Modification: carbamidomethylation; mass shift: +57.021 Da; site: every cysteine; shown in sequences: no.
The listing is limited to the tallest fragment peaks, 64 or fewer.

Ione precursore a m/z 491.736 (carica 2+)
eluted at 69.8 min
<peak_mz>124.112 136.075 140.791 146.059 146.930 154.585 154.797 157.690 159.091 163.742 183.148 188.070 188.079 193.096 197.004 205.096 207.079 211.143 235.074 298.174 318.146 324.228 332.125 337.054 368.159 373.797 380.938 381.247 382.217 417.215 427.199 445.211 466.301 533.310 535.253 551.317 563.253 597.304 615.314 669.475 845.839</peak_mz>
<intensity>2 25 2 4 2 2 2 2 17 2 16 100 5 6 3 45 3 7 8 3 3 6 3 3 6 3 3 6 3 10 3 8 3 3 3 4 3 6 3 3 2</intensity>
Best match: M[+15.9949]SPILGYW, very high
Chemical formula: C47H67N9O12S
Explained intensity: 45%
Bonds covered: 5 of 7
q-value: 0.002
Protein match: Glutathione S-transferase class-mu 26 kDa isozyme (P08515)
Organism: Schistosoma japonicum
Residues the ladder does not order: M1-S2, L5-G6
Marked peaks:
imm(Y) 136.075
imm(W) 159.091
y1 205.096
a2 207.079
b2 235.074
int. SPI 298.174
int. PIL 324.228
b3 332.125
y2 368.159
int. PILG 381.247
a4 417.215
b4-18 427.199
b4 445.211
b6-64 551.317
b6-18 597.304
b6 615.314

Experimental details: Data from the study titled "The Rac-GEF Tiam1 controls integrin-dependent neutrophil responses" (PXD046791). Sampled organism(s): Mus musculus. The sample: material: neutrophils; treatment: fMLP; bait GST-Rac1-G15A; extract: GST-Rac1-G15A pull-down, high-pH reversed-phase fractions. The proteins had been digested by trypsin. The instrument in this experiment was Orbitrap Fusion Lumos; ions were fragmented by HCD.